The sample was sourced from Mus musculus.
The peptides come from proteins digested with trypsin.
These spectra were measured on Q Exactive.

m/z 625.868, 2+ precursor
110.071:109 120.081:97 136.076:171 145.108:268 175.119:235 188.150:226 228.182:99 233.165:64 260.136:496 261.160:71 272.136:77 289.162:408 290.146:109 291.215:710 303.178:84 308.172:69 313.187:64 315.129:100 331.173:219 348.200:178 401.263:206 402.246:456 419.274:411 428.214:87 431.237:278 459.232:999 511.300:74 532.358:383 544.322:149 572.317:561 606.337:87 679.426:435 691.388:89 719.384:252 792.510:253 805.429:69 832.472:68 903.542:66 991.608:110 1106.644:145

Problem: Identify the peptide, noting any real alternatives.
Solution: [iTRAQ4plex]-DAQLFIQK[iTRAQ4plex] [confident]

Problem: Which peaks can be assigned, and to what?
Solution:
ion	m/z
b3+	459.232
y1+	291.215
b4+	572.317
b1+	260.136
y2-NH3+	402.246
y4+	679.426
y2+	419.274
y3+	532.358
a3+	431.237
intact tag	145.108
y5+	792.510
b5+	719.384
b2+	331.173
y2-H2O+	401.263
a4+	544.322
y7+	991.608
imm(F)	120.081
a5+	691.388
a2+	303.178
int LF	261.160
b6+	832.472
y6-NH3+	903.542
int AQL	313.187
int LF-CO	233.165

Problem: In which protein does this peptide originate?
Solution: Catalase (Cat, P24270), residues 469 to 476; number of other genes with the same peptide: 1.

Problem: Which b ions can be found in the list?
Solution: b1, b2, b3, b4, b5 and b6.

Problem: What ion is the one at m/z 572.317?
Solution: The signal at m/z 572.317 corresponds to b4+, namely the first 4 residues (DAQL), charge 1+.